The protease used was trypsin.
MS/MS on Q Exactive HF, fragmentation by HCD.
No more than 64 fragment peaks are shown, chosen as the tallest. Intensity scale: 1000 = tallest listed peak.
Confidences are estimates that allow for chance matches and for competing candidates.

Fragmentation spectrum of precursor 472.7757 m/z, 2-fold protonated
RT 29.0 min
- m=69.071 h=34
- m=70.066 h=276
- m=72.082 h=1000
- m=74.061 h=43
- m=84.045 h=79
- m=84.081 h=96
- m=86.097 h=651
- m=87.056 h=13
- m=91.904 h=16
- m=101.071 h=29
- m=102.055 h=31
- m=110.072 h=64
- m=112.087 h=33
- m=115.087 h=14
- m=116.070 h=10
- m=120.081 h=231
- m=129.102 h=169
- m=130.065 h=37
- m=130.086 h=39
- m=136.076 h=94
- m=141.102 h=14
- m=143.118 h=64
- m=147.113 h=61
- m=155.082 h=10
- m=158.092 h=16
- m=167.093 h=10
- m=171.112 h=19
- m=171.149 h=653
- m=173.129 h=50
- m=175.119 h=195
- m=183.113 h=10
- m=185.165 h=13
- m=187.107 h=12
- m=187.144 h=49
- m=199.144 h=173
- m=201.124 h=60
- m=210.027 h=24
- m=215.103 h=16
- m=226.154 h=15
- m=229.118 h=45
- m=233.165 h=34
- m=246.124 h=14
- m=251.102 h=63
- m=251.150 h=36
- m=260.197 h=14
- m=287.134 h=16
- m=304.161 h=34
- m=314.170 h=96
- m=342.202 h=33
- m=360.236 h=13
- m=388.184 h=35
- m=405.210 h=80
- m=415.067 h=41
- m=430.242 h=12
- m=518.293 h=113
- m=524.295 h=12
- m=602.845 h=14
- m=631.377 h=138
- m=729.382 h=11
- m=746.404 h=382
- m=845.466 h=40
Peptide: VVDLLTER, probability 0.99
Formula: C41H73N11O14; Monoisotopic mass: 943.5338 Da; Error: +3.2 ppm; Intensity explained: 70%; Neutral mass: 943.537 Da
Marked peaks: 175.119 (y1), 304.161 (y2), 405.210 (y3), 518.293 (y4), 631.377 (y5), 746.404 (y6), 845.466 (y7), 199.144 (b2), 314.170 (b3), 158.092 (y1-NH3), 287.134 (y2-NH3), 388.184 (y3-NH3), 729.382 (y6-NH3), 171.149 (a2), 187.107 (internal VD-CO), 201.124 (internal DL-CO), 215.103 (internal VD), 229.118 (internal DL), 342.202 (internal DLL), 72.082 (imm(V)), 74.061 (imm(T)), 84.045 (imm(E-H2O)), 86.097 (imm(L/I)), 102.055 (imm(E)), 112.087 (imm(R-NH3))